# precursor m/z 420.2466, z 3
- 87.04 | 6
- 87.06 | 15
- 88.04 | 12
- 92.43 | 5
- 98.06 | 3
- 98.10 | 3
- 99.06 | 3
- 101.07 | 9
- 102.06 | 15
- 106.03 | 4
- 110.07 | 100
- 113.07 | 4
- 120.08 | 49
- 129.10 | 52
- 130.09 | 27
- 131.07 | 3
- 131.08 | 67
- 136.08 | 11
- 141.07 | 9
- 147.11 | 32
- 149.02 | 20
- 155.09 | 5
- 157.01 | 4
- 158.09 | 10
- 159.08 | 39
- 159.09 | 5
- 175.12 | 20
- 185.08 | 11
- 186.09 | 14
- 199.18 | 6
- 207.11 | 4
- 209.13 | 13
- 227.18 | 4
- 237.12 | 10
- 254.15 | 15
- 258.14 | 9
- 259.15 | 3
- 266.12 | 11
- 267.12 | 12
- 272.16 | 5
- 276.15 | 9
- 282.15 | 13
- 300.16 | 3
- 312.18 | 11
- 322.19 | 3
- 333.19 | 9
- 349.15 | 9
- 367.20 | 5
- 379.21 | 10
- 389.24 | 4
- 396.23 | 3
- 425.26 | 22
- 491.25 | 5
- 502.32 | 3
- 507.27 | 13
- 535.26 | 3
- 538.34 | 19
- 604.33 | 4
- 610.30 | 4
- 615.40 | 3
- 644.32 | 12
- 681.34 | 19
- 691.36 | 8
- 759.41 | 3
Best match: HQIQHLILEK
Assignment confidence: firm, 99%
Modified residues: none; Elemental formula: C57H95N17O15; Monoisotopic mass: 1257.7194 Da; Mass error: -1.1 ppm; Source protein: Glycosyltransferase family 9 protein (F7218_07760, A0A7K1P1Z3); Protein positions: 88-97; Measured neutral mass: 1257.718 Da; Stretches of unproven order: H1-Q2
Assignments: 147.11 y1+, 276.15 y2+, 389.24 y3+, 502.32 y4+, 615.40 y5+, 266.12 b2+, 379.21 b3+, 507.27 b4+, 644.32 b5+, 129.10 y1-H2O+, 130.09 y1-NH3+, 258.14 y2-H2O+, 101.07 immonium Q, 102.06 immonium E, 110.07 immonium H

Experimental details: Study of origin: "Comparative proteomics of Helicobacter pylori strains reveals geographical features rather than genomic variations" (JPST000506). Recorded for this sample: organism: Helicobacter pylori. Peptides were produced with trypsin as the protease.